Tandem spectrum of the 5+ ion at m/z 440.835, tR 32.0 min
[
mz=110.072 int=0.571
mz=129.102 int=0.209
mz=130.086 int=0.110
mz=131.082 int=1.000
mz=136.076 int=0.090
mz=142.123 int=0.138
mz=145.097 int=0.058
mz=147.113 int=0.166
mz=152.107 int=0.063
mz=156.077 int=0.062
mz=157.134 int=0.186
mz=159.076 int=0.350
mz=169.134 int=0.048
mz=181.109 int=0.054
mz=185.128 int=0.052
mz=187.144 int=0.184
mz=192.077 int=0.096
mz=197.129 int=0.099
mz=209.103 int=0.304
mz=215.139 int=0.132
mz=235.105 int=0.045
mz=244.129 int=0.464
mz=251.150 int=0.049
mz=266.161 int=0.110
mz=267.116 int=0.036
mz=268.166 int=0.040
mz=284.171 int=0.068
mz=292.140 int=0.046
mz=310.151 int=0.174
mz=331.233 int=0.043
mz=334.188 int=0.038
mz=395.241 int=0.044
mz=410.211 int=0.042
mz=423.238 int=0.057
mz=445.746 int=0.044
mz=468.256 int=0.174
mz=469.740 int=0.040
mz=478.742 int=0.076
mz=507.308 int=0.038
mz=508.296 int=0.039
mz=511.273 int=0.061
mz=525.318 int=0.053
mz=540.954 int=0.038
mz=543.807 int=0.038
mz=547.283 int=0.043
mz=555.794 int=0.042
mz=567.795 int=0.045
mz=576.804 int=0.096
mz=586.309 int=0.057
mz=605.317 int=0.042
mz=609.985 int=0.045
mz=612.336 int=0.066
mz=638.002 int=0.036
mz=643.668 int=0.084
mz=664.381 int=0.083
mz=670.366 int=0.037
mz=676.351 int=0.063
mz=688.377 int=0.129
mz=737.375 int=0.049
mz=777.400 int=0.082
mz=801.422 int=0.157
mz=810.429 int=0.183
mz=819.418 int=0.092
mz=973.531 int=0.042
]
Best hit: SALTAHPVRDPVHMYQLHK (near certain)
Mods: none; Molecular formula: C98H154N30O26S; Theoretical neutral mass: 2199.1371 Da; Matched intensity: 74%; From protein: Chondroitin sulfate synthase 2 (CHPF, Q8IZ52); Order taken from the database: S1-A2, P7-D10, P11-V12, Q16-L17
Peaks accounted for: 131.082: a2 | 110.072: imm H | 159.076: b2 | 209.103: internal AH | 129.102: y1-H2O | 157.134: internal AL-CO | 187.144: internal LT-CO | 810.429: y13²⁺ | 310.151: internal TAH | 468.256: internal PVRD | 147.113: y1 | 801.422: y13-H2O²⁺ | 215.139: internal LT | 688.377: y5 | 130.086: y1-NH3 | 266.161: y2-H2O | 197.129: internal PV | 576.804: y9²⁺ | 819.418: y6 | 136.076: imm Y | 643.668: y16³⁺ | 664.381: internal PVRDPV | 478.742: y7²⁺ | 284.171: y2 | 586.309: y14³⁺ | 423.238: internal LTAH | 181.109: internal AH-CO | 525.318: y4 | 185.128: internal AL | 251.150: internal LH | 169.134: internal PV-CO | 292.140: internal TAH-H2O | 609.985: y15³⁺ | 410.211: y6²⁺ | 334.188: internal HPV

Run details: Derived from Homo sapiens. Enzymatic digestion was performed using trypsin. Method used for fragmentation: HCD.